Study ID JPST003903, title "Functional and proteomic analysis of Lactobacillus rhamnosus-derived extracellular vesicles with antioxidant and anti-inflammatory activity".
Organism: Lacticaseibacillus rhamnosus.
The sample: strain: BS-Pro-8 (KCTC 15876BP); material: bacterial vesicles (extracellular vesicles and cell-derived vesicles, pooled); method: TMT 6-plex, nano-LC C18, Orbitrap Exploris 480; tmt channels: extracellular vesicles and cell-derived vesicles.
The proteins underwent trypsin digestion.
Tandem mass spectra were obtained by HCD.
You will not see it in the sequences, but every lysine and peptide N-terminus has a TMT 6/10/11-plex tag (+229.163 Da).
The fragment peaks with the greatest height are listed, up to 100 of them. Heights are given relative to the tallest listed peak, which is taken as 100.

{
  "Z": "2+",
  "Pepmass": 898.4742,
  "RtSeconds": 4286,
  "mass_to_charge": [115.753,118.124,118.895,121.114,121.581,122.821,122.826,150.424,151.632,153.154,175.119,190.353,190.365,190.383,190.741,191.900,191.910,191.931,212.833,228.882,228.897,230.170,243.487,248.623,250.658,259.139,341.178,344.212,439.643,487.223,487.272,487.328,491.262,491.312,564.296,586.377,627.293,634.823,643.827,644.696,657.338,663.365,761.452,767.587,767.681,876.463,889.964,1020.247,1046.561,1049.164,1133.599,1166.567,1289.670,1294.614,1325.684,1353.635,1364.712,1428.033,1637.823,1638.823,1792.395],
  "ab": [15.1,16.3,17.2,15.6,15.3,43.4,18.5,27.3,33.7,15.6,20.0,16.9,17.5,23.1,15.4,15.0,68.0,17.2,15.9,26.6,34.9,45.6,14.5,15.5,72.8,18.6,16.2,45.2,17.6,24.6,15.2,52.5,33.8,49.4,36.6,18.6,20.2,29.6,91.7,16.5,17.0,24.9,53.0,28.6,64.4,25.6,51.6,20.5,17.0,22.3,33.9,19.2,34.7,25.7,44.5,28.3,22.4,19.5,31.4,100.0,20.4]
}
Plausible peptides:
- NYGVSGNTSGQILTR, 90%
Modified residues: only the fixed ones; Elemental formula: C73[13C]4H127N22[15N]O26; Calculated mass: 1794.9427 Da; Matched intensity: 20%; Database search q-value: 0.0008
Assigned peaks: 889.964 = p-NH3++, 230.170 = intact tag, 344.212 = b1, 564.296 = b3, 1289.670 = y13, 1133.599 = y11, 1294.614 = b11, 663.365 = b4, 175.119 = y1, 1166.567 = b10, 259.139 = y2-NH3, 1046.561 = y10